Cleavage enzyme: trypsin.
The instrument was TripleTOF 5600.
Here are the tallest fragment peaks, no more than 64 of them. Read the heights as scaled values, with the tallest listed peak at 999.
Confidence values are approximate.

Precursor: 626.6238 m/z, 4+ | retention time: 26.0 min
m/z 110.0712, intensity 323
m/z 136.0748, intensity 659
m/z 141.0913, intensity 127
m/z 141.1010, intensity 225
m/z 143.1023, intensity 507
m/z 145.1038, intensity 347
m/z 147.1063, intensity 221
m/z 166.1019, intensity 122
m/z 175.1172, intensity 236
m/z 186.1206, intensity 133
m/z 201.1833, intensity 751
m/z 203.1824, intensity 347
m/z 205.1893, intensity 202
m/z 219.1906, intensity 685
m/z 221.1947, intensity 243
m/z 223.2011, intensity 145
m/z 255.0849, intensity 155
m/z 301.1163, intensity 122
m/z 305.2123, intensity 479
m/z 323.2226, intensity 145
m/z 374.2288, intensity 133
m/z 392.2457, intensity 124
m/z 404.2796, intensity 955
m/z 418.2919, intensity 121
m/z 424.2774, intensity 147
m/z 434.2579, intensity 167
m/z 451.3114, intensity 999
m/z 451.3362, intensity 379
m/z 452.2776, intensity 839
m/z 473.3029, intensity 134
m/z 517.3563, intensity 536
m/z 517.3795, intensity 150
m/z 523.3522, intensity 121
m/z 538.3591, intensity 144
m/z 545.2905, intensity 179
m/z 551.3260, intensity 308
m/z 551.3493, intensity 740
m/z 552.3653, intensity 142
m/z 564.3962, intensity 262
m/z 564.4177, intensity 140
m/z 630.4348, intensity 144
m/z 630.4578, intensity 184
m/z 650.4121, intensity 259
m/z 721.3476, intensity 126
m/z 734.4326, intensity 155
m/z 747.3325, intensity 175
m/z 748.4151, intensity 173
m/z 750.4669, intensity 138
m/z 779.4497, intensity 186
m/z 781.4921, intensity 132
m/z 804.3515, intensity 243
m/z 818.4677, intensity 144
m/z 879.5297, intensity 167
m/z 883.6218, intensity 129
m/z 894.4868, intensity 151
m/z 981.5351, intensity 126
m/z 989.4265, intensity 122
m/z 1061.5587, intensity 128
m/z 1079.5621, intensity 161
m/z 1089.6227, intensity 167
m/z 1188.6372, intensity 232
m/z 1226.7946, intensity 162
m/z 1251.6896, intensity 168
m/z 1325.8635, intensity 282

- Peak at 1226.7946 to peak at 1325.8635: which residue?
  The spacing comes out at 99.0689. That corresponds to valine (V), residue mass 99.0684.

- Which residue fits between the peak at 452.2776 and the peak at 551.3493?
  Subtraction gives 99.0717, which matches the residue mass of valine (V) (99.0684).

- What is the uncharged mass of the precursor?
  2502.466 Da, found by subtracting 1.00728 from the m/z and multiplying the difference by 4.

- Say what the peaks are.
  [(451.31, "y1 +K(itraq8)"), (883.62, "y2 +K(itraq8)"), (1226.79, "y5 +ETI"), (1325.86, "y6 +V"), (452.28, "b1 +(itraq8)-F"), (551.35, "b2 +V"), (650.41, "b3 +V"), (779.45, "b4 +E"), (894.49, "b5 +N(deam)"), (1079.56, "b7 +AN"), (1061.56, "b7-H2O"), (523.35, "a2"), (305.21, "intact tag")]

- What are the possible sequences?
  (itraq8)-FVVEN(deam)ANVVETIK(itraq8)K(itraq8)
Reliability: 95%
Alternatives: (itraq8)-FVVENAN(deam)VVETIK(itraq8)K(itraq8) - 5%
The fragments leave the site open.

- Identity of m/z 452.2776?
  What appears at m/z 452.2776 is b1, namely the first residue (F), charge 1+.